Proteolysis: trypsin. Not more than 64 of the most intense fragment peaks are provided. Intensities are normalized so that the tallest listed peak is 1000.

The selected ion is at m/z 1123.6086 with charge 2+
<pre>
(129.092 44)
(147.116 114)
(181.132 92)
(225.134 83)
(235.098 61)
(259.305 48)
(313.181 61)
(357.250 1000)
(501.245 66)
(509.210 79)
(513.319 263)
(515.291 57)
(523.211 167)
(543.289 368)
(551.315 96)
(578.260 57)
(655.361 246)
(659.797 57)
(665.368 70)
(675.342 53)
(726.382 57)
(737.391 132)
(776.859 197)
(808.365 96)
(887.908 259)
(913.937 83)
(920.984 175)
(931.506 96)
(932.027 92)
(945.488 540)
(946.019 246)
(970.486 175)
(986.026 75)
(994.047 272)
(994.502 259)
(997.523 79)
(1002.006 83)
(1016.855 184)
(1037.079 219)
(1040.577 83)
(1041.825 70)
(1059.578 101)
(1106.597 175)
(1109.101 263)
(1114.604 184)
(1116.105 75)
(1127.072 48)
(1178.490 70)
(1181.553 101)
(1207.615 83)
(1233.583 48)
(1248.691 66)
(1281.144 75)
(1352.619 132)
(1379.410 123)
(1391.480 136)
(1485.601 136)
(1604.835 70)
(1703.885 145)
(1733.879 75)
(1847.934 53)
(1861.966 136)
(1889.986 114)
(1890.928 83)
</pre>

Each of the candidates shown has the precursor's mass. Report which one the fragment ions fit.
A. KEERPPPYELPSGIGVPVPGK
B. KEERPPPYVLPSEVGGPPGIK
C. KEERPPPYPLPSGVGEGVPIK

Answer C: KEERPPPYPLPSGVGEGVPIK. Totals of matched b and y ions: 6 for A, 7 for B and 14 for C.

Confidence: 0.99
Ion assignments: 147.116: y1, 357.250: y3, 513.319: y5, 1703.885: y17, 1059.578: y20(2+), 543.289: b4, 737.391: b6, 997.523: b8, 1207.615: b10, 1604.835: b15, 1733.879: b16, 1889.986: b18, 945.488: b18(2+), 994.047: b19(2+), 986.026: y19-H2O(2+), 515.291: a4, 1861.966: a18, 1114.604: parent-H2O(2+), 551.315: int PLPSGV, 665.368: int PPPYPL